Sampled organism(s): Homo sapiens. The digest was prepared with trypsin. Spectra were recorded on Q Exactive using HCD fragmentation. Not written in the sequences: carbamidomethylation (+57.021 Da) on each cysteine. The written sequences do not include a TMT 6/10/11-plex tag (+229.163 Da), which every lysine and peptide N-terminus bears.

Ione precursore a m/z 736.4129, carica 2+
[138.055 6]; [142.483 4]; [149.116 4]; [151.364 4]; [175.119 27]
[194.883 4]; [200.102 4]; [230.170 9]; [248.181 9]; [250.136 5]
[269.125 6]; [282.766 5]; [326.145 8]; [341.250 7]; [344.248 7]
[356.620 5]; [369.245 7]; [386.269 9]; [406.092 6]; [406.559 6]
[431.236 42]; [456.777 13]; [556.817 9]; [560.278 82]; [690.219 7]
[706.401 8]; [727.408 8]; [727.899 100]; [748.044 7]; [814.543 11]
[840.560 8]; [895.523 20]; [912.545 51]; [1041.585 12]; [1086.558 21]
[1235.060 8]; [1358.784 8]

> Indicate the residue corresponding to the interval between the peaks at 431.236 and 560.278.
The gap comes to 129.042. The residue that fits is glutamate (E), residue mass 129.043.

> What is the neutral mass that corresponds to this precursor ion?
In daltons, 1470.811, from (m/z − 1.00728) × 2.

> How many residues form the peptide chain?
Number of residues: 11.

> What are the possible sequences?
RNLALDEAGQR - 98%

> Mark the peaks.
y1	175.119
y4	431.236
y5	560.278
y10	1086.558
b1	386.269
b6	912.545
b6^2+	456.777
b7	1041.585
b8^2+	556.817
b6-NH3	895.523
parent-H2O^2+	727.408
parent-NH3^2+	727.899
intact tag	230.170